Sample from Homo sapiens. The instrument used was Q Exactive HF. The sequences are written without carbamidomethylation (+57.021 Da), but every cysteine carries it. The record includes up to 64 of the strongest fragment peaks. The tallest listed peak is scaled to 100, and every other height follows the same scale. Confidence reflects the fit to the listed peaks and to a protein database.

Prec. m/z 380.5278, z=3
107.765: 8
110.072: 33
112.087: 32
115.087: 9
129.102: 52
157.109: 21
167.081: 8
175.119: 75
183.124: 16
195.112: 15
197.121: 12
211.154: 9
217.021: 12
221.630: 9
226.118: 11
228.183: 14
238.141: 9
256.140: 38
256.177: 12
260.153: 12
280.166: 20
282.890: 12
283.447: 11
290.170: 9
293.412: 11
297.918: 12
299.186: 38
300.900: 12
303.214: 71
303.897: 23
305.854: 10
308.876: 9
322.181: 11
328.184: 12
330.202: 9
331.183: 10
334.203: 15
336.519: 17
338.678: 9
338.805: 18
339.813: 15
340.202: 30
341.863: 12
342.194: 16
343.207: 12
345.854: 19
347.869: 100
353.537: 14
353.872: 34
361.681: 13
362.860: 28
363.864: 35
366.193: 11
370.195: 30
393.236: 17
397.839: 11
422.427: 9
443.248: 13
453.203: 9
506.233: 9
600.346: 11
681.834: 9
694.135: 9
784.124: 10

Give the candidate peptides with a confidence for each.
RERS[+79.9663]LDKR [99%]

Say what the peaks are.
immonium R-NH3	112.087
y1-H2O	157.109
y1	175.119
b3^2	221.630
b4-H3PO4^2	256.140
y2	303.214
precursor-H3PO4^3	347.869
b5^2	361.681
b6-H3PO4^2	370.195
y7-H3PO4^2	443.248
y5-H3PO4	600.346